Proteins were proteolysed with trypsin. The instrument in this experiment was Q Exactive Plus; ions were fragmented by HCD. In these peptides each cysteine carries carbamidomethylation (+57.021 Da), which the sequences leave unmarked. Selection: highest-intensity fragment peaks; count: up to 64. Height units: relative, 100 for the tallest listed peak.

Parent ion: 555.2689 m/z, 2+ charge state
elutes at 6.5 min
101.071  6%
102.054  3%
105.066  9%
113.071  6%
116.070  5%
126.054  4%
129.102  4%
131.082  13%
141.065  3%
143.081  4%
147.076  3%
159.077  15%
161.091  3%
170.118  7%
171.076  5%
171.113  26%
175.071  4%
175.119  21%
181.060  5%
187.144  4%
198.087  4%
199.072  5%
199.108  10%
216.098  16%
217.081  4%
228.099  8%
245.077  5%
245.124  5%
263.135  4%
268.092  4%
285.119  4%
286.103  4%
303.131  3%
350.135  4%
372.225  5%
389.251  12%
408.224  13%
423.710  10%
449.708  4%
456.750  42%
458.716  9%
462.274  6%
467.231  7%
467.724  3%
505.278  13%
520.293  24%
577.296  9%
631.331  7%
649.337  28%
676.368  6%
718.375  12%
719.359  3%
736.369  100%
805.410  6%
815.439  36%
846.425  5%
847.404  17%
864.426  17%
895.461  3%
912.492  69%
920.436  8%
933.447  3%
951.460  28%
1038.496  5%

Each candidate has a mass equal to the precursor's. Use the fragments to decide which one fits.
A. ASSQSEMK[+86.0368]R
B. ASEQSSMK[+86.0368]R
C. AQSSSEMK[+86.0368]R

Option A.

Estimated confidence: good, 90%
Assigned peaks:
101.071 → imm. Q
102.054 → imm. E
131.082 → a2
141.065 → b2-H2O
147.076 → SS-CO internal
159.077 → b2
175.071 → SS internal
175.119 → y1
198.087 → SQ-H2O internal
199.072 → SE-H2O internal
216.098 → SQ internal
217.081 → SE internal
228.099 → b3-H2O
285.119 → SSQ-H2O internal
303.131 → SSQ internal
372.225 → y2-NH3
389.251 → y2
423.710 → y6-H2O^2
467.231 → y7-H2O^2
467.724 → y7-NH3^2
520.293 → y3
631.331 → y4-H2O
649.337 → y4
736.369 → y5
847.404 → y6-NH3
864.426 → y6
933.447 → y7-H2O
951.460 → y7
1038.496 → y8